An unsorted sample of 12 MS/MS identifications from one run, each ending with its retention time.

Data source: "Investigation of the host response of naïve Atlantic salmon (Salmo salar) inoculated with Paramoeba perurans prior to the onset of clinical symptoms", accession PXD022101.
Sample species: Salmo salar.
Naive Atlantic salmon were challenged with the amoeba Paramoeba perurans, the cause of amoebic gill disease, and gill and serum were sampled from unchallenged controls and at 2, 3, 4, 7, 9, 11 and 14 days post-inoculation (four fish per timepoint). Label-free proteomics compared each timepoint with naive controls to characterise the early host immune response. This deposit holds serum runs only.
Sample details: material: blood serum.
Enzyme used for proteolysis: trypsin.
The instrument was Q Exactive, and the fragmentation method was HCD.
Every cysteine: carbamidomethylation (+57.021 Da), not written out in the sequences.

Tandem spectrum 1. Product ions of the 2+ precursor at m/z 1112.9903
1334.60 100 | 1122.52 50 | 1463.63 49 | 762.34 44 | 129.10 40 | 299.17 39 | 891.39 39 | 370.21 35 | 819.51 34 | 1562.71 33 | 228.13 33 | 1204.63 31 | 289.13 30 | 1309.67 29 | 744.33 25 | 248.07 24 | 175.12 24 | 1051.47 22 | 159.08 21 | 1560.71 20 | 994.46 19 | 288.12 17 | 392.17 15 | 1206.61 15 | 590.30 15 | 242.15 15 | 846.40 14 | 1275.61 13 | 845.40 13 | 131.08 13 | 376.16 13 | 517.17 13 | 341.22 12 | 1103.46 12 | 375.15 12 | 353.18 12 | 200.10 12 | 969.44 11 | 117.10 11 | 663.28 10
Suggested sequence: SAESCKVEPDAGPCFGMVQR (0.99)
Assignments:
a2: 131.08
b2: 159.08
y1: 175.12
int(VQ): 228.13
int(SC): 248.07
b3: 288.12
int(CK): 289.13
b4: 375.15
int(SCK): 376.16
b5-H2O: 517.17
y5: 590.30
b6: 663.28
b7-H2O: 744.33
b7: 762.34
b8: 891.39
y17(2+): 969.44
y8: 994.46
y9: 1051.47
b10: 1103.46
y10: 1122.52
y12: 1334.60
y13: 1463.63
y14: 1562.71
RT (min): 28.4

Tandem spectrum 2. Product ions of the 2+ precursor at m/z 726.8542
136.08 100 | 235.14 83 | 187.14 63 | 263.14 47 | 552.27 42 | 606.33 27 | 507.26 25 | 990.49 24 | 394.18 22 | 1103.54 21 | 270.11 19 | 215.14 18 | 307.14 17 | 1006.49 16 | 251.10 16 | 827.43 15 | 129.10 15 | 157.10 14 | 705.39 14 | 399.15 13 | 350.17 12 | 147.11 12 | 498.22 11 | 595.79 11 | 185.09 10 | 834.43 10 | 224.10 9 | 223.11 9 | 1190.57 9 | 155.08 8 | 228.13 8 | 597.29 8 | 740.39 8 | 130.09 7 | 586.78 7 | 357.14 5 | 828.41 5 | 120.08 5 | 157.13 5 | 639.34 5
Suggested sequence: VYSPGDEVVLSCK (0.99)
Assignments:
y1-H2O: 129.10
y1-NH3: 130.09
imm Y: 136.08
y1: 147.11
int(PG): 155.08
int(SP-CO): 157.10
int(SP): 185.09
int(YS-CO): 223.11
a2: 235.14
int(YS): 251.10
b2: 263.14
int(PGD): 270.11
y2: 307.14
b3: 350.17
int(SPGD): 357.14
y3: 394.18
int(PGDE): 399.15
int(PGDEV): 498.22
y4: 507.26
y10(2+): 552.27
y11-H2O(2+): 586.78
y11(2+): 595.79
int(PGDEVV): 597.29
y5: 606.33
y6: 705.39
y7: 834.43
y9: 1006.49
y10: 1103.54
y11: 1190.57
RT (min): 28.4

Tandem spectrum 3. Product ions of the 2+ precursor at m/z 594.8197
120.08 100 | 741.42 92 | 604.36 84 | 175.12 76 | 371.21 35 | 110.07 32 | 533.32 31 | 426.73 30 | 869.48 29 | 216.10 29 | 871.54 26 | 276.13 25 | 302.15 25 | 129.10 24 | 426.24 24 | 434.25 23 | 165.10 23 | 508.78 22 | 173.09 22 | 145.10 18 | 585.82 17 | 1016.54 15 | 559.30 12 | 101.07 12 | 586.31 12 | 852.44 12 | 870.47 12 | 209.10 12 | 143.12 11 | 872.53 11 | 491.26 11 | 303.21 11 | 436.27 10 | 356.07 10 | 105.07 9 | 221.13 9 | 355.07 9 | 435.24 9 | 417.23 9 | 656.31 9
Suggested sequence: ATFQHAVMKR (0.99)
Assignments:
imm Q: 101.07
imm H: 110.07
imm F: 120.08
a2: 145.10
b2: 173.09
y1: 175.12
int(HA): 209.10
int(FQ): 276.13
b3-H2O: 302.15
y2: 303.21
y6(2+): 371.21
y3-NH3: 417.23
y7-NH3(2+): 426.73
y3: 434.25
y7(2+): 435.24
y8(2+): 508.78
y4: 533.32
y9(2+): 559.30
precursor-H2O(2+): 585.82
precursor-NH3(2+): 586.31
y5: 604.36
b6: 656.31
y6: 741.42
y7-NH3: 852.44
y7: 869.48
y8: 1016.54
RT (min): 11.5

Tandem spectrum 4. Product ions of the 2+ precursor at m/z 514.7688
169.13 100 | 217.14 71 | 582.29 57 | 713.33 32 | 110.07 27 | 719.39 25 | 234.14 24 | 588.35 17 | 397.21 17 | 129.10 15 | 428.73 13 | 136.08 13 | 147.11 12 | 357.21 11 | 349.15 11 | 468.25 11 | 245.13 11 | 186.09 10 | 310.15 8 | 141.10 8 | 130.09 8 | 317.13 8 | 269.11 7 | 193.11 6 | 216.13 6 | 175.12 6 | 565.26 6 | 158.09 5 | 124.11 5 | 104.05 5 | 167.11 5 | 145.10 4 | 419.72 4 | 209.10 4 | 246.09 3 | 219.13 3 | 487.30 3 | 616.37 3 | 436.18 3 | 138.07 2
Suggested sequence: TAHMTVNVR (0.99)
Assignments:
imm M: 104.05
imm H: 110.07
a2: 145.10
y1-NH3: 158.09
y1: 175.12
b3: 310.15
y7-H2O(2+): 419.72
y7(2+): 428.73
y4: 487.30
y5: 588.35
y6: 719.39
RT (min): 13.0

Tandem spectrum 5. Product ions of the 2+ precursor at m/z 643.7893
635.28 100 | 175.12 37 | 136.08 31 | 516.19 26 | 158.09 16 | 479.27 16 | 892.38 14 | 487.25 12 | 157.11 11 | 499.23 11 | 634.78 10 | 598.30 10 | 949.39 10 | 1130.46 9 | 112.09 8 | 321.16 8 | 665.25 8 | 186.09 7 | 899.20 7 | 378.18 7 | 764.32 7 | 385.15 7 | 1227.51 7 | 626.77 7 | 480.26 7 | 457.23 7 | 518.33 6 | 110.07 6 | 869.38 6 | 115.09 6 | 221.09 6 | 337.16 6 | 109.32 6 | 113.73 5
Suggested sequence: RTCSCVQGYR (0.99)
Assignments:
imm R-NH3: 112.09
imm Y: 136.08
y1-H2O: 157.11
y1-NH3: 158.09
y1: 175.12
int(QG): 186.09
int(GY): 221.09
y2-NH3: 321.16
y3-NH3: 378.18
precursor-H2O(2+): 634.78
precursor-NH3(2+): 635.28
b5: 665.25
b6: 764.32
y7: 869.38
b7: 892.38
b8: 949.39
y9: 1130.46
RT (min): 9.9

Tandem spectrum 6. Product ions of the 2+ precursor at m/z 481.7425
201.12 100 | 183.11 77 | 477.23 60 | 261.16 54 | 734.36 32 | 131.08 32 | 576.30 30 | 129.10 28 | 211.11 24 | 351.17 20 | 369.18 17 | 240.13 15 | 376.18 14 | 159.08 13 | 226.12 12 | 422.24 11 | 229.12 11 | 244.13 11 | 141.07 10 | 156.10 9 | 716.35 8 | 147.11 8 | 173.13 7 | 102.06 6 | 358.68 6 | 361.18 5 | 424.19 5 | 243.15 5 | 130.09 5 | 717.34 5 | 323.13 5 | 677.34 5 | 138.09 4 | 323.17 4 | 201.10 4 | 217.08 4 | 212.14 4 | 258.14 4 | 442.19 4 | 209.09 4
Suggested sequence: EVGTVTDNK (0.99)
Assignments:
a1: 102.06
y1-H2O: 129.10
y1-NH3: 130.09
int(GT-CO): 131.08
int(GT-H2O): 141.07
y1: 147.11
int(GT): 159.08
a2: 201.12
b2-H2O: 211.11
int(TD): 217.08
b2: 229.12
y2-H2O: 243.15
y2-NH3: 244.13
a3: 258.14
y2: 261.16
y7-H2O(2+): 358.68
b4-H2O: 369.18
y3: 376.18
y4: 477.23
y5: 576.30
y7-H2O: 716.35
y7-NH3: 717.34
y7: 734.36
RT (min): 8.5

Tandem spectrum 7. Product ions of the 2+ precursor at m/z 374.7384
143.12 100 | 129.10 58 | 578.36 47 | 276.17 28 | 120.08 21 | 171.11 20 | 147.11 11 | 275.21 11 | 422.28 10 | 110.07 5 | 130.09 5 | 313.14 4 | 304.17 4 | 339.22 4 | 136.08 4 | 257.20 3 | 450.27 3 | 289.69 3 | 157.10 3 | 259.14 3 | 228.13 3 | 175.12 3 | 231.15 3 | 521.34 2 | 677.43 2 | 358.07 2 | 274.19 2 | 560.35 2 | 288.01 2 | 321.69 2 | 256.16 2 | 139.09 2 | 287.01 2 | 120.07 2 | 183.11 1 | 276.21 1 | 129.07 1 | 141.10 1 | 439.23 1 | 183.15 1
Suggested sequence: AVGVFKK (0.99)
Assignments:
imm F: 120.08
y1-H2O: 129.10
y1-NH3: 130.09
a2: 143.12
y1: 147.11
int(VG): 157.10
b2: 171.11
b3: 228.13
int(VGV): 256.16
y2-H2O: 257.20
y2: 275.21
int(FK): 276.17
y5(2+): 289.69
int(GVF): 304.17
y6(2+): 339.22
y3: 422.28
y4: 521.34
y5: 578.36
y6: 677.43
RT (min): 11.3

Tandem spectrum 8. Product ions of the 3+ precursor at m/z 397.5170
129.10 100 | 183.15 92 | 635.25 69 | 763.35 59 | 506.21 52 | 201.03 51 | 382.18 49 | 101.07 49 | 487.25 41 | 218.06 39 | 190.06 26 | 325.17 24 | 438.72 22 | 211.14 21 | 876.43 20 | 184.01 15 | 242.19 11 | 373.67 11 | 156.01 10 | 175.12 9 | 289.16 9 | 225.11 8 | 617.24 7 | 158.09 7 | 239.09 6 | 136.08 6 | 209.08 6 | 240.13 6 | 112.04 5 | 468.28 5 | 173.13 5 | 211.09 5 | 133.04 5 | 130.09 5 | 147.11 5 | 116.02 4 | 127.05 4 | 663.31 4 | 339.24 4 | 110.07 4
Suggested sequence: GCPLKEGCGGR (0.99)
Assignments:
imm C(cam): 133.04
y1-NH3: 158.09
y1: 175.12
int(PL-CO): 183.15
a2: 190.06
int(PL): 211.14
b2: 218.06
int(LK): 242.19
y3: 289.16
y9(3+): 325.17
int(PLK): 339.24
y7-NH3(2+): 373.67
y7(2+): 382.18
y8(2+): 438.72
int(PLKE): 468.28
y9(2+): 487.25
y5: 506.21
y6-H2O: 617.24
y6: 635.25
y7: 763.35
y8: 876.43
RT (min): 9.2

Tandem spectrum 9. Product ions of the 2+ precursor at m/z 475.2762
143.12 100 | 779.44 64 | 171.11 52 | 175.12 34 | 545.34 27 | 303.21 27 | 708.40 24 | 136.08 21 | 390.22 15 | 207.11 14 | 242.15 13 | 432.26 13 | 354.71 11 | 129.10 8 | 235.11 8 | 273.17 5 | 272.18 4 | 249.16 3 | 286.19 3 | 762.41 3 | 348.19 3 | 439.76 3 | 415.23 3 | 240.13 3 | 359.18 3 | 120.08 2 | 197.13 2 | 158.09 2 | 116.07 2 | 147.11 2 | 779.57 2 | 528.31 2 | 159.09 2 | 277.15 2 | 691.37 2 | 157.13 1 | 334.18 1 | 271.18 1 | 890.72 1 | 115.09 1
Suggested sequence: AVAYLEKR (0.99)
Assignments:
imm Y: 136.08
a2: 143.12
y1-NH3: 158.09
b2: 171.11
y1: 175.12
int(AY-CO): 207.11
int(AY): 235.11
b3: 242.15
int(YL-CO): 249.16
y4(2+): 273.17
int(YL): 277.15
y2-NH3: 286.19
y2: 303.21
int(VAY): 334.18
int(AYL): 348.19
y5(2+): 354.71
y6(2+): 390.22
y3-NH3: 415.23
y3: 432.26
y7(2+): 439.76
y4: 545.34
y5: 708.40
y6-NH3: 762.41
y6: 779.44
RT (min): 14.0

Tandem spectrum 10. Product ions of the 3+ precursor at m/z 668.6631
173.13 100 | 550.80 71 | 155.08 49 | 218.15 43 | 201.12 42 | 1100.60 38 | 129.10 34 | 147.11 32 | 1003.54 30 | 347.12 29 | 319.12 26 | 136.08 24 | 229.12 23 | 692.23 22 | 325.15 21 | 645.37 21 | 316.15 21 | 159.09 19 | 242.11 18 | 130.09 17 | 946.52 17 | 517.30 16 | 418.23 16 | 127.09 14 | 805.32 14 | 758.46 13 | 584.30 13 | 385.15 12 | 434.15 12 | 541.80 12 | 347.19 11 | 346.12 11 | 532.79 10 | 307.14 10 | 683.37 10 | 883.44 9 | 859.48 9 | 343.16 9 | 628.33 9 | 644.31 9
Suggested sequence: CWSEELVPGSTIQVAEAK (0.99)
Assignments:
int(PG-CO): 127.09
y1-H2O: 129.10
y1-NH3: 130.09
y1: 147.11
int(PG): 155.08
imm W: 159.09
y2-NH3: 201.12
y2: 218.15
int(PGS): 242.11
a2: 319.12
int(PGST): 343.16
int(SEE): 346.12
b2: 347.12
y3: 347.19
y4: 418.23
b3: 434.15
y5: 517.30
y11-H2O(2+): 541.80
y11(2+): 550.80
int(PGSTIQ): 584.30
y6-NH3: 628.33
y6: 645.37
b5: 692.23
b6: 805.32
y8: 859.48
y9: 946.52
y10: 1003.54
y11: 1100.60
RT (min): 40.3

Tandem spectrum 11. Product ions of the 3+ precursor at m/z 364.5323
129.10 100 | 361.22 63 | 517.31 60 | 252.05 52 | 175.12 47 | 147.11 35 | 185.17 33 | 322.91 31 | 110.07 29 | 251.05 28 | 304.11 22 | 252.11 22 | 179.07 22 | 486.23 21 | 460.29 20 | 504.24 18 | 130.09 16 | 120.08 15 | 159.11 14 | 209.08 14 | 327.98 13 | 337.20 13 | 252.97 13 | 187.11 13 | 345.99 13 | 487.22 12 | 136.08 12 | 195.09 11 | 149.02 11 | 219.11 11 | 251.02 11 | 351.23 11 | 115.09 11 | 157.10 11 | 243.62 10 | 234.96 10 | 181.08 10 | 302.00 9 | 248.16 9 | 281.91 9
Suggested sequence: KSSNSAGVSVR (0.99)
Assignments:
y1: 175.12
b5-H2O(2+): 243.62
y3: 361.22
y4: 460.29
b5-H2O: 486.23
b5-NH3: 487.22
b5: 504.24
y5: 517.31
RT (min): 7.2

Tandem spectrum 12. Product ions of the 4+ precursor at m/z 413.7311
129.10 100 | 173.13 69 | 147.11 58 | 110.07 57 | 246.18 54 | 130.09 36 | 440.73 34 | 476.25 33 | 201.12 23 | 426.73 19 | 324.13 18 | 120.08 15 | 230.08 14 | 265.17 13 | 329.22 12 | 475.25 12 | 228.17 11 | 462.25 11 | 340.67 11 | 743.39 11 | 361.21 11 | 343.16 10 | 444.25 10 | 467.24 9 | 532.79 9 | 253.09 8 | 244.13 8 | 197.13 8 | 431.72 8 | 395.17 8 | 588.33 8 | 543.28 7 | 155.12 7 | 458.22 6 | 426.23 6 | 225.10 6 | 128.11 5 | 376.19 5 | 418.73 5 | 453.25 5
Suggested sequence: TVKDIADHAILNDVK (0.99)
Assignments:
imm H: 110.07
y1-H2O: 129.10
y1-NH3: 130.09
y1: 147.11
a2: 173.13
b2: 201.12
int(DH-CO): 225.10
y2-H2O: 228.17
int(ND): 230.08
int(KD): 244.13
y2: 246.18
int(DH): 253.09
int(ADH): 324.13
b3: 329.22
int(LND): 343.16
y3: 361.21
int(ADHA): 395.17
b4-H2O: 426.23
b8-H2O(2+): 431.72
b8(2+): 440.73
b4: 444.25
y4-NH3: 458.22
b9-H2O(2+): 467.24
y4: 475.25
b9(2+): 476.25
b10(2+): 532.79
y5: 588.33
b7: 743.39
RT (min): 29.9